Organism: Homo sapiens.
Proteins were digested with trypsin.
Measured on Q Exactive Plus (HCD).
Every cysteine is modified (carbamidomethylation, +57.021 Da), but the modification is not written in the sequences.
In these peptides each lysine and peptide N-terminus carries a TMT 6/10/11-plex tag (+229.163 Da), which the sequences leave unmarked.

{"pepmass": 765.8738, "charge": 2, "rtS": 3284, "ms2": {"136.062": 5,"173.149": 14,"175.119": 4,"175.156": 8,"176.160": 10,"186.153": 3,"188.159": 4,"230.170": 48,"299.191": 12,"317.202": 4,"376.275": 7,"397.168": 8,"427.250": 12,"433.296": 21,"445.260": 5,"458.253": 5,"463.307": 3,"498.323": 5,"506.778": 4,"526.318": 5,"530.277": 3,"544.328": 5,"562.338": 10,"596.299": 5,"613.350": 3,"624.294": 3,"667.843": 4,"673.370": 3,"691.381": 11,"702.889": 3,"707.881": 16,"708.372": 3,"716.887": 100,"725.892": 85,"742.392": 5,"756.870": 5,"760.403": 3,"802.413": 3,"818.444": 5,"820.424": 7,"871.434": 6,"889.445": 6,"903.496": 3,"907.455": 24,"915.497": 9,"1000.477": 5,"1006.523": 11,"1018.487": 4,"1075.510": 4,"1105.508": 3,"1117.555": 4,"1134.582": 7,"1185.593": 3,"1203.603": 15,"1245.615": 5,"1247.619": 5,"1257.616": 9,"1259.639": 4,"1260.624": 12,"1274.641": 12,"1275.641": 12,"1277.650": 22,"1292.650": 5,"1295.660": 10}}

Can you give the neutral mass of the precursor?
Mass (neutral) 1529.733 Da, computed as (m/z − 1.00728) × 2.

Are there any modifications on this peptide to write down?
The answer is yes: phosphorylation on S1.

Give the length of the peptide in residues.
Length: 9 residues.

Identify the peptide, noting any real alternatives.
1) S(ph)QVSEEEGK (0.99)

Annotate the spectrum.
[(376.275, "y1"), (433.296, "y2"), (562.338, "y3"), (691.381, "y4"), (820.424, "y5"), (907.455, "y6"), (1006.523, "y7"), (1134.582, "y8"), (397.168, "b1"), (624.294, "b3"), (544.328, "y3-H2O"), (673.370, "y4-H2O"), (802.413, "y5-H2O"), (889.445, "y6-H2O"), (1117.555, "y8-NH3"), (427.250, "b2-H3PO4"), (526.318, "b3-H3PO4"), (613.350, "b4-H3PO4"), (742.392, "b5-H3PO4"), (871.434, "b6-H3PO4"), (1000.477, "b7-H3PO4"), (596.299, "a3"), (716.887, "parent-H3PO4^2+"), (756.870, "parent-H2O^2+"), (230.170, "cleaved tag")]

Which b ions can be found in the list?
b1 and b3.